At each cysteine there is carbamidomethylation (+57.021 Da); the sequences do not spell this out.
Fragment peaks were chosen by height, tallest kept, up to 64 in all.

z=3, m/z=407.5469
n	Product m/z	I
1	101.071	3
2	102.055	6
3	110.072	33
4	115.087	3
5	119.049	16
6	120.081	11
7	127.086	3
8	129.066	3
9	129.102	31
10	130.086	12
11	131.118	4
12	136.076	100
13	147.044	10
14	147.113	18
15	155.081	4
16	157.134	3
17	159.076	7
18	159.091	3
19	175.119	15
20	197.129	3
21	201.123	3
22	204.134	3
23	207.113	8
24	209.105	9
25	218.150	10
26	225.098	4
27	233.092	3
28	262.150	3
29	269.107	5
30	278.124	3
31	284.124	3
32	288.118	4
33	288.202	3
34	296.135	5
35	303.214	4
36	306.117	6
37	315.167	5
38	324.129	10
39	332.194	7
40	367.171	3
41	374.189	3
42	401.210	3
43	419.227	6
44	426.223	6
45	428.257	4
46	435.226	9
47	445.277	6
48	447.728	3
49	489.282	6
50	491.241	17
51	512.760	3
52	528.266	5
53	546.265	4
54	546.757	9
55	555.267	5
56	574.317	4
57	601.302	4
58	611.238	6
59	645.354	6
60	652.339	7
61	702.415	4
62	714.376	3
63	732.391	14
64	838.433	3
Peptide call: LEGFNSQLNAK
Confidence: good
Other contenders: -
Modifications: none | Elemental formula: C53H85N15O18 | Theoretical neutral mass: 1219.6197 Da | Precursor mass error: -0.7 ppm | Intensity explained: 22% | Measured neutral mass: 1219.619 Da | Stretches of unproven order: L1-Q7
Identified fragments: y_1+ (147.113) | y_2+ (218.150) | y_3+ (332.194) | y_4+ (445.277) | y_1-H2O+ (129.102) | y_1-NH3+ (130.086) | y_2-NH3+ (201.123) | y_3-NH3+ (315.167) | y_4-NH3+ (428.257) | imm Q (101.071) | imm E (102.055) | imm F (120.081)

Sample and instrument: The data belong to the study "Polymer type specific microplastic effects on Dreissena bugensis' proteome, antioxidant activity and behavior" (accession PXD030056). This one is from Dreissena rostriformis bugensis. Conditions of this sample: material: digestive gland. The proteins were cleaved with trypsin. Measured on Q Exactive HF-X.